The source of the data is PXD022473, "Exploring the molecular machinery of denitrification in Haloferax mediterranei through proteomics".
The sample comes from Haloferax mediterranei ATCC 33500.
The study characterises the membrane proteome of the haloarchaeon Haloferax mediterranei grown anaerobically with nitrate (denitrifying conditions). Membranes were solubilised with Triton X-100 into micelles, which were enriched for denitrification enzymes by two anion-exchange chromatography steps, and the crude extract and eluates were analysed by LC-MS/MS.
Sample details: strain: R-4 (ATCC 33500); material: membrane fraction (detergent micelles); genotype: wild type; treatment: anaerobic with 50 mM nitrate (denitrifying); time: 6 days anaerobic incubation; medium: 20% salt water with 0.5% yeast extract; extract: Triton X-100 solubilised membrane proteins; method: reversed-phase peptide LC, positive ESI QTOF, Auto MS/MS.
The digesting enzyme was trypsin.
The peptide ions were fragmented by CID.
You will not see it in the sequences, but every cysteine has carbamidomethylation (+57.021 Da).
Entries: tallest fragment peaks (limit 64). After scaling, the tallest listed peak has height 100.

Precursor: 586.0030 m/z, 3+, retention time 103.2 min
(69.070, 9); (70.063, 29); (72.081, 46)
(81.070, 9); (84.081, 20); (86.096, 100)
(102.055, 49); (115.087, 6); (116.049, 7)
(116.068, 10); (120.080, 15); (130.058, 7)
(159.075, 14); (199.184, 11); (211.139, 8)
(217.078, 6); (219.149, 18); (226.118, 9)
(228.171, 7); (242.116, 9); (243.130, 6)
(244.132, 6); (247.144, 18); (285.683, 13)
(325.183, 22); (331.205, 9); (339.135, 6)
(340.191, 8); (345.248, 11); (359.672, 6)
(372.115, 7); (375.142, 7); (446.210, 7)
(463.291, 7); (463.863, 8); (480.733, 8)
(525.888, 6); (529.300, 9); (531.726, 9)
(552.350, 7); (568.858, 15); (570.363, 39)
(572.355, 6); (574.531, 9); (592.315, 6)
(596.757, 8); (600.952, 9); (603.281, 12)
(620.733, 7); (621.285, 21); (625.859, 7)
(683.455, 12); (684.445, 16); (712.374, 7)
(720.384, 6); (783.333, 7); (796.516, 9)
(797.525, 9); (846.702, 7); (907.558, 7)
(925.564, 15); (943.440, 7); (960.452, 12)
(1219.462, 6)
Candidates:
#1 VFGTTDPLEIIPQVVK: 99%
Mods: none
Chemical formula: C82H134N18O24
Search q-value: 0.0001
From protein: RNA-associated protein (HFX_1422, I3R4H2)
Location: 67-82
Measured neutral mass: 1754.987 Da
Stretches of unproven order: V1-F2, G3-T5, P7-L8, P12-Q13, V14-K16
Peak assignments: 345.248 = y3 +VVK; 570.363 = y5 +PQ; 285.683 = y5^2; 683.455 = y6 +I; 796.516 = y7 +I; 925.564 = y8 +E; 463.291 = y8^2; 625.859 = y11^2 +DPL; 247.144 = b2 +VF; 621.285 = b6; 960.452 = b9 +PLE; 228.171 = y2-H2O; 907.558 = y8-H2O; 603.281 = b6-H2O; 219.149 = a2; 159.075 = internal-GT; 226.118 = internal-PQ; 325.183 = internal-PQV; 70.063 = P immonium; 72.081 = V immonium; 84.081 = K-NH3 immonium; 86.096 = L/I immonium; 102.055 = E immonium; 120.080 = F immonium